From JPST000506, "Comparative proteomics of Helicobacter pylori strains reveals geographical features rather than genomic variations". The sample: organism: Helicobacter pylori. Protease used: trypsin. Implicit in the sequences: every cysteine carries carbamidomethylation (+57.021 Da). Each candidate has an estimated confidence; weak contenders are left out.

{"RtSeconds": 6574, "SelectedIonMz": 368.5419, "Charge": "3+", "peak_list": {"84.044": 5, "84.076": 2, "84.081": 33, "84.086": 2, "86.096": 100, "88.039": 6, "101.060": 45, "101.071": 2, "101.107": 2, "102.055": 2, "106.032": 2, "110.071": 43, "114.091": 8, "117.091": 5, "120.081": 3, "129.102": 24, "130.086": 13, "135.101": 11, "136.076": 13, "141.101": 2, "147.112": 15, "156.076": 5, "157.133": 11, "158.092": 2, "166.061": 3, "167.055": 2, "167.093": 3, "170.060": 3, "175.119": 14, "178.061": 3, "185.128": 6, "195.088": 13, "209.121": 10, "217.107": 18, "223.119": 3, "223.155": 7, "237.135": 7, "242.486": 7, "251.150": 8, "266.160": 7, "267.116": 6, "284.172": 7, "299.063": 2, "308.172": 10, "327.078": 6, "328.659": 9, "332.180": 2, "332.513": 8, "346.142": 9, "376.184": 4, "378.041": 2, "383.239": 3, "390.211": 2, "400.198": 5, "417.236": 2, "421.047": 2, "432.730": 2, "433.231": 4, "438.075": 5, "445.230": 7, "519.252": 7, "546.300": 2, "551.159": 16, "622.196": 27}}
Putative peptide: GHLHLYVHK (99%)
Mods: none | Chemical formula: C52H78N16O11 | Calculated monoisotopic mass: 1102.6036 Da | Precursor error: +0.2 ppm | Matched intensity: 49% | Measured neutral mass: 1102.604 Da
Ions assigned: imm(K-NH3) at 84.081, imm(L/I) at 86.096, imm(K) at 101.107, imm(H) at 110.071, y_1-H2O at 129.102, y_1-NH3 at 130.086, imm(Y) at 136.076, y_1 at 147.112, a_2 at 167.093, b_2 at 195.088, b_4++ at 223.119, y_2-H2O at 266.160, y_2 at 284.172, b_3 at 308.172, y_3 at 383.239, y_6-NH3++ at 390.211, internal YVH at 400.198, a_4 at 417.236, b_4 at 445.230, y_4 at 546.300